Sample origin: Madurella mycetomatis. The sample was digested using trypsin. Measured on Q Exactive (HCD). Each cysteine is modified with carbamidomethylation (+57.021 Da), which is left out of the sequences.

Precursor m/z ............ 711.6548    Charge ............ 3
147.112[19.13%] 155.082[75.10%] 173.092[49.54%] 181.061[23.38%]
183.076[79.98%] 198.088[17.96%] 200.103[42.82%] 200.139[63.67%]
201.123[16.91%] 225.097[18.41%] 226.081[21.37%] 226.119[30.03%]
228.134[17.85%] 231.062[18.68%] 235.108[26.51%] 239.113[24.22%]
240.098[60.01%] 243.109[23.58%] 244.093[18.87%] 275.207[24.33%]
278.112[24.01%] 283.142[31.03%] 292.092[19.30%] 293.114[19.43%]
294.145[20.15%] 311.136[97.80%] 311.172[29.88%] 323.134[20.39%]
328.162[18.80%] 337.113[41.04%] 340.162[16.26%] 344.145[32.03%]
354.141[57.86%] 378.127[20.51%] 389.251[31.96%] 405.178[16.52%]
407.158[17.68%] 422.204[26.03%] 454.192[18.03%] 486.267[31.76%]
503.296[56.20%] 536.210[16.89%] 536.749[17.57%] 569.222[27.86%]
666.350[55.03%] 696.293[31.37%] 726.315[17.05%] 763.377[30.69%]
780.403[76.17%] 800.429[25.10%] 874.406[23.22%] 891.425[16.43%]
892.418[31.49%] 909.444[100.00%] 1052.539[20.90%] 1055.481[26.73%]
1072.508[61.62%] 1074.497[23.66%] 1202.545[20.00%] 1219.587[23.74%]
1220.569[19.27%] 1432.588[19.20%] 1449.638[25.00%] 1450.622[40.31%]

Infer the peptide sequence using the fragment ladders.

Taking the precursor at m/z 711.6548 with its charge of 3+, we get a neutral mass of 2131.943 Da.

y series | from C-terminus | start H2O + H+ (19.018):
y1 147.112: +128.094 = K
y2 275.207: +128.095 = K
y3 389.251: +114.044 = N
y4 503.296: +114.045 = N
y5 666.350: +163.054 = Y
y6 780.403: +114.053 = N
y7 909.444: +129.041 = E
y8 1072.508: +163.064 = Y
y9 1219.587: +147.079 = F
y11 1449.638: +230.051 = a gap consistent with D + D
Last y -> MH+ (whole peptide): 683.31 = residues not identified by this step

So far the sequence reads [gap 683.31][gap 230.051]FYENYNNKK, with masses in place of the unread parts.

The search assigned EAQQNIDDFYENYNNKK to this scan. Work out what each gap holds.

- EAQQNI: calculated 683.324, observed 683.31
- DD: calculated 230.054, observed 230.051
Total: 2131.945 Da calculated, 2131.943 Da from the precursor.

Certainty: high, 99%
Peak identities: y7 at 909.444, b3-H2O at 311.136, b2-H2O at 183.076, y6 at 780.403, NI-CO internal at 200.139, y8 at 1072.508, y4 at 503.296, y5 at 666.350, a2 at 173.092, AQ internal at 200.103, IDD internal at 344.145, y3 at 389.251, y4-NH3 at 486.267, y7-NH3 at 892.418, y6-NH3 at 763.377, y8-NH3 at 1055.481, y11 at 1449.638, y2 at 275.207, NY internal at 278.112, y9 at 1219.587, QN internal at 243.109, EN-H2O internal at 226.081, DDF internal at 378.127, y9-NH3 at 1202.545, YE internal at 293.114, y11-NH3 at 1432.588, y1 at 147.112, EN internal at 244.093, AQQ internal at 328.162, DD internal at 231.062, NI internal at 228.134, YEN internal at 407.158, y8++ at 536.749, y7-H2O at 891.425